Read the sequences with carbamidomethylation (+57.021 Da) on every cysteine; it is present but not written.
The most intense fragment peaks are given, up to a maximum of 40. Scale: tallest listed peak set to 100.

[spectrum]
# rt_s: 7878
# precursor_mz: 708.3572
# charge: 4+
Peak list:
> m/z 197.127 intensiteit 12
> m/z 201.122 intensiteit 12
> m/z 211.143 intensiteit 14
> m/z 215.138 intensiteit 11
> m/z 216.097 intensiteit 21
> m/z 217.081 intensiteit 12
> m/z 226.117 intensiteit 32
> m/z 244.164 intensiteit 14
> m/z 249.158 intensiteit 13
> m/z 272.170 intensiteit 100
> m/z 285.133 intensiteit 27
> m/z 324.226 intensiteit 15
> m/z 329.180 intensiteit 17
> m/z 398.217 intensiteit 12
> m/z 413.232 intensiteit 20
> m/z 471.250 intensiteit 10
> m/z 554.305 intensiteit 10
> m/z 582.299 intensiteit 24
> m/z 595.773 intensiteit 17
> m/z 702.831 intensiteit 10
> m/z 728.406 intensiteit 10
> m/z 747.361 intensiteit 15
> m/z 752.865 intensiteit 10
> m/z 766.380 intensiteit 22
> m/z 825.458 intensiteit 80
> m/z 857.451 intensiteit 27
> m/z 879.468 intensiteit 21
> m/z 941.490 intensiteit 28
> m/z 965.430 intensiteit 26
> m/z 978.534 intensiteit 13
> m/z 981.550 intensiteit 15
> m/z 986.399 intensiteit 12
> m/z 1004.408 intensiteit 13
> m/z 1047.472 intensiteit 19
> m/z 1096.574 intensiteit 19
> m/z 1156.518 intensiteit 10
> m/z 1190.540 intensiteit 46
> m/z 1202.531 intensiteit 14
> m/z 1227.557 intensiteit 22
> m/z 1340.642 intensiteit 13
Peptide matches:
1) DTSDKPADSSFQGITALDGVPFSLHPK: fairly confident, 90%
Calculated mass: 2829.3821 Da | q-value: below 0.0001 | Neutral mass: 2829.400 Da | Stretches of unproven order: D1-T2, S3-S10, F11-L17, G19-V20, F22-H25, P26-K27
Peaks accounted for: 244.16 y2+; 728.41 y6+; 825.46 y7+; 413.23 y7++; 981.55 y9+; 1096.57 y10+; 217.08 b2+; 1004.41 b10+; 986.40 b10-H2O+; 582.30 PFSLH internal

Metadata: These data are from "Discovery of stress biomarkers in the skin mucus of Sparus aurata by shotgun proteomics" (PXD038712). This one is from Sparus aurata. Experimental condition: material: skin mucus; treatment: hypoxia. Protease: trypsin. What were the spectra measured on? Q Exactive.